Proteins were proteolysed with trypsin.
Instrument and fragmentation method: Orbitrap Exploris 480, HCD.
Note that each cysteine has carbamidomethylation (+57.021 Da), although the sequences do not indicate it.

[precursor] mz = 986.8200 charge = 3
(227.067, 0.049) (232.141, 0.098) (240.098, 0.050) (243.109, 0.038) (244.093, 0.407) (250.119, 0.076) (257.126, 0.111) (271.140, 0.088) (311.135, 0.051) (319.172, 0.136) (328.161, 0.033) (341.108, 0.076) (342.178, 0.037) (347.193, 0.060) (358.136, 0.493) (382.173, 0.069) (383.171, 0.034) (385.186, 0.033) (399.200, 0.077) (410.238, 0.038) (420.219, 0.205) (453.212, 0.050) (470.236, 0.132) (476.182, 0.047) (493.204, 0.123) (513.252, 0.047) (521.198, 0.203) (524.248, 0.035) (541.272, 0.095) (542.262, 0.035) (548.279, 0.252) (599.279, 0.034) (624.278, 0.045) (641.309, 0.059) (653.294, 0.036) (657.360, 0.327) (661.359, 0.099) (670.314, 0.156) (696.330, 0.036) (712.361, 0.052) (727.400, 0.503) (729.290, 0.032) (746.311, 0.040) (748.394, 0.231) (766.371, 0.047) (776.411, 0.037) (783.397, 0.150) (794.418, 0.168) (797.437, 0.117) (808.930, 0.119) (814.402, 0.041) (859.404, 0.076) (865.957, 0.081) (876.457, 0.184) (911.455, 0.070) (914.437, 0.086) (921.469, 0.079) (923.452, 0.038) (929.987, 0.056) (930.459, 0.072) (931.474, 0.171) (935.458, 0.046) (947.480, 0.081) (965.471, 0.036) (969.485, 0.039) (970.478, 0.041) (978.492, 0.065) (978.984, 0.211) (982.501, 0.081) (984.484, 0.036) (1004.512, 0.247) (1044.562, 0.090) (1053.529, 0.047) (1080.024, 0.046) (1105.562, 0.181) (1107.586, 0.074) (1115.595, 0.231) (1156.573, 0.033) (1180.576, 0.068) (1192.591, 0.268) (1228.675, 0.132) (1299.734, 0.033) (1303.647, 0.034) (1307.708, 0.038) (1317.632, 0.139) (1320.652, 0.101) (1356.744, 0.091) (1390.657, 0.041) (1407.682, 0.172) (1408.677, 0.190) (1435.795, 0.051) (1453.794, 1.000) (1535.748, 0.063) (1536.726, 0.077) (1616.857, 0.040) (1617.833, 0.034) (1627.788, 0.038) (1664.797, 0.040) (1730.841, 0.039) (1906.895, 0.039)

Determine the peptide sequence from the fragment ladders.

The precursor at m/z 986.8200, charge 3+, has a neutral mass of 2957.438 Da.

y series | from C-terminus | start H2O + H+ (19.018):
y2 232.141: +213.123 = possibly G + R, or N + V (order not shown)
y3 319.172: +87.031 = S
y4 420.219: +101.047 = T
y5 548.279: +128.060 = Q
y6 661.359: +113.080 = L/I
y7 748.394: +87.035 = S
y8 876.457: +128.063 = Q
y9 947.480: +71.023 = A
y10 1004.512: +57.032 = G
y11 1105.562: +101.050 = T
y12 1192.591: +87.029 = S
y13 1320.652: +128.061 = Q
y14 1407.682: +87.030 = S
y15 1535.748: +128.066 = Q
MH+ exceeds the last y ion by 1422.70, corresponding to an unassigned stretch

b ladder from the N-terminus, baseline proton = 1.007:
b? 271.140: +270.133 = possibly N + R (order not shown)
b? 399.200: +128.060 = Q
b? 470.236: +71.036 = A
b? 541.272: +71.036 = A
b? 670.314: +129.042 = E
b? 783.397: +113.083 = L/I
b? 911.455: +128.058 = Q
b? 982.501: +71.046 = A
b? 1053.529: +71.028 = A

Between the cleavages of b 1053.529 and y 1535.748, by the precursor mass: 370.18 = an unassigned stretch

From these steps alone: [270.133]QAAELQAA[370.18]QSQSTGAQSLQTS[213.123]. Any L could be I.

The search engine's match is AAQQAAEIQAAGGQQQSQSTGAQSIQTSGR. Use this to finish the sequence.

The gap of 270.133 is AAQ, calculated 270.133.
The gap of 370.18 is GGQQ, calculated 370.160.
The gap of 213.123 is GR, calculated 213.123.
Total: 2957.419 Da calculated, 2957.438 Da from the precursor.

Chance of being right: 0.90
Peak labels: 232.141 [y2] | 243.109 [int(GGQ)] | 257.126 [int(GAQ)] | 271.140 [b3] | 319.172 [y3] | 328.161 [int(AQQ)] | 382.173 [b4-NH3] | 399.200 [b4] | 420.219 [y4] | 453.212 [b5-NH3] | 470.236 [b5] | 524.248 [b6-NH3] | 541.272 [b6] | 548.279 [y5] | 653.294 [b7-NH3] | 661.359 [y6] | 670.314 [b7] | 748.394 [y7] | 766.371 [b8-NH3] | 783.397 [b8] | 876.457 [y8] | 911.455 [b9] | 930.459 [y9-NH3] | 947.480 [y9] | 965.471 [b10-NH3] | 982.501 [b10] | 1004.512 [y10] | 1053.529 [b11] | 1105.562 [y11] | 1192.591 [y12] | 1320.652 [y13] | 1390.657 [y14-NH3] | 1407.682 [y14] | 1408.677 [y28++] | 1535.748 [y15]